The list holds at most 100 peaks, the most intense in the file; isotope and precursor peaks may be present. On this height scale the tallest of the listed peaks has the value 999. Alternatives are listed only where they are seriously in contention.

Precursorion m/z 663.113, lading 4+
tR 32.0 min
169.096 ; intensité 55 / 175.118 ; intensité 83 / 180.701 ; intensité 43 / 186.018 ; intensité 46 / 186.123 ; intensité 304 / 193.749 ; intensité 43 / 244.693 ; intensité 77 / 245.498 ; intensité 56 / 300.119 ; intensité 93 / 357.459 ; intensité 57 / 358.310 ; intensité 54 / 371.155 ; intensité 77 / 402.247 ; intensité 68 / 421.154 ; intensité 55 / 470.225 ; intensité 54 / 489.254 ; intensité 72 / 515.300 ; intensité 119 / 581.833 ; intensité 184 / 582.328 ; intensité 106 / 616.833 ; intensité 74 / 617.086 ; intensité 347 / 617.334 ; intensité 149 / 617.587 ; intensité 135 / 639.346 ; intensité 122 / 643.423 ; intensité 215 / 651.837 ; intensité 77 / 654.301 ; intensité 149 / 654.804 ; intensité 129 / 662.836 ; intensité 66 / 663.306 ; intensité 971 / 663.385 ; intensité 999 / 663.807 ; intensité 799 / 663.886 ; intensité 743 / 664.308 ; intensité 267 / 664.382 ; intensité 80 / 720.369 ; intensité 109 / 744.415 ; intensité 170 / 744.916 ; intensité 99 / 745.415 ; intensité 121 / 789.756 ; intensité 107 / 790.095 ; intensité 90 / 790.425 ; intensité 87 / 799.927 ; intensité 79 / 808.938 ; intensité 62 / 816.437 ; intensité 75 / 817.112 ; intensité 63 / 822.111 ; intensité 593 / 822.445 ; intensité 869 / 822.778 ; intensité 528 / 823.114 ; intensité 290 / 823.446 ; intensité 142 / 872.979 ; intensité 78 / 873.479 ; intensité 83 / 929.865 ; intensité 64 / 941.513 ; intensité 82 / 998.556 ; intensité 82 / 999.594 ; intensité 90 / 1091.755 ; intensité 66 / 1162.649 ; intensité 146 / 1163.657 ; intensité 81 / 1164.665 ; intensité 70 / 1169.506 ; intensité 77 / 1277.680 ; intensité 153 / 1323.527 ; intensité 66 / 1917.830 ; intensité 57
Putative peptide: GKPSDAVLHKEPLN(+0.98)YENIKLVQR (secure)
Calculated monoisotopic mass: 2648.4286 Da
Explained intensity: 45%
Organism: Flavobacterium johnsoniae
Precursor neutral mass: 2648.423 Da
Stretches of unproven order: G1-K2, S4-L8, P12-L13, E16-I18, K19-L20, V21-Q22
Peak assignments:
  175.118 y1
  402.247 y3
  643.423 y5
  999.594 y8
  1162.649 y9
  581.833 y9^2+
  1277.680 y10
  639.346 y10^2+
  744.415 y12^2+
  808.938 y13^2+
  872.979 y14^2+
  941.513 y15^2+
  789.756 y20^3+
  822.111 y21^3+
  616.833 y21^4+
  186.123 b2
  799.927 y13-H2O^2+
  169.096 b2-NH3
  300.119 int PSD
  371.155 int PSDA
  470.225 int PSDAV
  744.916 y12^2+ 13C
  745.415 y12^2+ 13C2
  790.095 y20^3+ 13C
  790.425 y20^3+ 13C2
  822.445 y21^3+ 13C
  822.778 y21^3+ 13C2
  823.114 y21^3+ 13C3
  873.479 y14^2+ 13C
  1163.657 y9 13C
  1164.665 y9 13C2

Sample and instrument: Taxonomy: Flavobacterium johnsoniae UW101. Sample details: strain: UW101; extract: SDS-PAGE gel bands, trypsin digest. Proteolysis was carried out with trypsin. Instrument used: Orbitrap Fusion Lumos.